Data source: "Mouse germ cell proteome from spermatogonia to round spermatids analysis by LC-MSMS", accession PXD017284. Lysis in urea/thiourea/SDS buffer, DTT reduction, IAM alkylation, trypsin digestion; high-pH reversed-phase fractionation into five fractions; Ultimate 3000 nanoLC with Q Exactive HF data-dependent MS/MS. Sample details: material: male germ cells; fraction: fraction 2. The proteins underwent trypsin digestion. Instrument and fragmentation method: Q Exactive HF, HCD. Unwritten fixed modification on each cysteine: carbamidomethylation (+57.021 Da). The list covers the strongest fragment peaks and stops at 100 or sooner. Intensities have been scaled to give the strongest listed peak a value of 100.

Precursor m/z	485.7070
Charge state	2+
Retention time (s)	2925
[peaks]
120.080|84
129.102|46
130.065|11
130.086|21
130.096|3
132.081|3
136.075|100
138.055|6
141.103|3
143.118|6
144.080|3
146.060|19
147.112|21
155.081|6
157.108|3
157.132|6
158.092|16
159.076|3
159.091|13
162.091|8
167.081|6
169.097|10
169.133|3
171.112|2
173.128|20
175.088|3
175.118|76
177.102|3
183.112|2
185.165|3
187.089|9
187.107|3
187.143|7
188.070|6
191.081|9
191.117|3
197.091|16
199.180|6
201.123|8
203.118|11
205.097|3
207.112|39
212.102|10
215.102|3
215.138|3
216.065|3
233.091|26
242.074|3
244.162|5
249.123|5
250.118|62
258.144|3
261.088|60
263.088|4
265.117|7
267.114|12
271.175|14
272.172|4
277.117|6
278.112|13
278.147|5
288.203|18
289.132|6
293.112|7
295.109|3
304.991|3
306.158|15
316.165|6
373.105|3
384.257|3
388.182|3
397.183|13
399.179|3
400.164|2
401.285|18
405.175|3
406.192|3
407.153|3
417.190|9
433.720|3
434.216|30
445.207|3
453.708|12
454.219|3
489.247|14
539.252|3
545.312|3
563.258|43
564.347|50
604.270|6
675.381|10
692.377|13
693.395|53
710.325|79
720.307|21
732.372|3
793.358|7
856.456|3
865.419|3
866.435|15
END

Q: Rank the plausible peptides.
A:
#1 [Acetyl]-AM[Oxidation]FEQMR (prob. 99%)

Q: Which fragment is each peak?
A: 175.12 y1 | 306.16 y2 | 434.22 y3 | 563.26 y4 | 710.33 y5 | 261.09 b2 | 157.11 y1-H2O | 158.09 y1-NH3 | 289.13 y2-NH3 | 417.19 y3-NH3 | 793.36 y6-CH4SO | 197.09 b2-CH4SO | 233.09 a2 | 453.71 parent-CH4SO(2+) | 405.18 int(FEQ) | 120.08 F immonium
Apparently also in the isolation window: NYEYLIR (2+, m/z 485.75): 278.11 b2 | 288.20 y2 | 401.29 y3 | 407.15 b3 | 564.35 y4 | 693.40 y5 | 856.46 y6